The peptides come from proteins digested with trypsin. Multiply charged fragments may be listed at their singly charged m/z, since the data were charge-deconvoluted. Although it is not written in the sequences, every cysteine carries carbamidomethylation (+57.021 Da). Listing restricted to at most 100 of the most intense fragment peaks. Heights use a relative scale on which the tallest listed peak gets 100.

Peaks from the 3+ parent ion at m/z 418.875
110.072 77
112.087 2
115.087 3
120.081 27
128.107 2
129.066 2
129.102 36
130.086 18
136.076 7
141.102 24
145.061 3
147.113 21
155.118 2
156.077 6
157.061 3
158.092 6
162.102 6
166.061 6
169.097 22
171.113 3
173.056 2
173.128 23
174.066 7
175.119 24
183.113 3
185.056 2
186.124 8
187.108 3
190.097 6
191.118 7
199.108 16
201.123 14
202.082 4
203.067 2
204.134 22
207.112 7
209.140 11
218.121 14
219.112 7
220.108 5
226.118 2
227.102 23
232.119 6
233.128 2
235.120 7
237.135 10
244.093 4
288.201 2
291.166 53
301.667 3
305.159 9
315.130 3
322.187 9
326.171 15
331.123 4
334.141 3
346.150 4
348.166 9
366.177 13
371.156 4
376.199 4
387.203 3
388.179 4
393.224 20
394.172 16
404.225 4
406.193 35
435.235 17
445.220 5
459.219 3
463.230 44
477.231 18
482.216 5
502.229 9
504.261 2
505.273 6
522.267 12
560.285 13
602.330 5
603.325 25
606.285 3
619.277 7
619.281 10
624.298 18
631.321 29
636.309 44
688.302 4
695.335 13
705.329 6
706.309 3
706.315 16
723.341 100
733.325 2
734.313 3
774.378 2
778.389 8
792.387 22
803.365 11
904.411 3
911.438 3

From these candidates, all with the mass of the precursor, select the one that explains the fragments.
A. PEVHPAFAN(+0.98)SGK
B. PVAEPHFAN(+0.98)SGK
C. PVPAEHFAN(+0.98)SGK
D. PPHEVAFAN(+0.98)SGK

Answer A: PEVHPAFAN(+0.98)SGK. Count the b and y ions that match: 15 for A, 8 for B, 8 for C and 11 for D.

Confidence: high
Peak assignments:
147.113 → y1
204.134 → y2
291.166 → y3
406.193 → y4
477.231 → y5
624.298 → y6
695.335 → y7
792.387 → y8
227.102 → b2
326.171 → b3
463.230 → b4
232.119 → b4++
560.285 → b5
631.321 → b6
778.389 → b7
129.102 → y1-H2O
130.086 → y1-NH3
186.124 → y2-H2O
187.108 → y2-NH3
388.179 → y4-H2O
459.219 → y5-H2O
606.285 → y6-H2O
774.378 → y8-H2O
911.438 → y9-H2O
445.220 → b4-H2O
199.108 → a2
435.235 → a4
603.325 → a6
141.102 → int(PA-CO)
145.061 → int(SG)
169.097 → int(PA)
185.056 → int(N(+0.98)S-H2O)
191.118 → int(AF-CO)
203.067 → int(N(+0.98)S)
209.140 → int(VH-CO)
219.112 → int(AF)
235.120 → int(HP)
237.135 → int(VH)
331.123 → int(AN(+0.98)SG)
334.141 → int(FAN(+0.98))
348.166 → int(EVH-H2O)
366.177 → int(EVH)
387.203 → int(PAFA)
502.229 → int(PAFAN(+0.98))
110.072 → imm. H
120.081 → imm. F